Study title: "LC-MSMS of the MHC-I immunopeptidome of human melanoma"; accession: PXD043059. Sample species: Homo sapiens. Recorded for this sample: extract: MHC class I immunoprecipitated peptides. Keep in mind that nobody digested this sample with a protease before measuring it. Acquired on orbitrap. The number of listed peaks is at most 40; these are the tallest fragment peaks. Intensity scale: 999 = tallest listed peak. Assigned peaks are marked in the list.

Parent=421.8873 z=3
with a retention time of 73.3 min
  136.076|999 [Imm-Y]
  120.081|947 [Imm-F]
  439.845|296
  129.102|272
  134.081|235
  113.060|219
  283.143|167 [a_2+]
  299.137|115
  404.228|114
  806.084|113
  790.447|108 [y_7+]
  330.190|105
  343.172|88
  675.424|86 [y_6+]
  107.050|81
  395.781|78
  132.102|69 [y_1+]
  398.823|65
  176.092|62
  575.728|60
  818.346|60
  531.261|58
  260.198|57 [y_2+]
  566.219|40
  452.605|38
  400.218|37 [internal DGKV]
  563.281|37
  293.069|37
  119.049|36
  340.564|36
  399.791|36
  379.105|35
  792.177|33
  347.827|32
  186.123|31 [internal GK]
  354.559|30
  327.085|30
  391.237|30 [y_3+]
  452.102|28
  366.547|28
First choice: FYYDGKVMKL, probability 99%
Mods: none
Molecular formula: C61H90N12O15S
Calculated monoisotopic mass: 1262.6369 Da
Intensity explained: 50%
Protein match: DNA topoisomerase 1 (TOP1, P11387)
Location: 240-249
Order not fixed by the main ion series: F1-Y3, G5-V7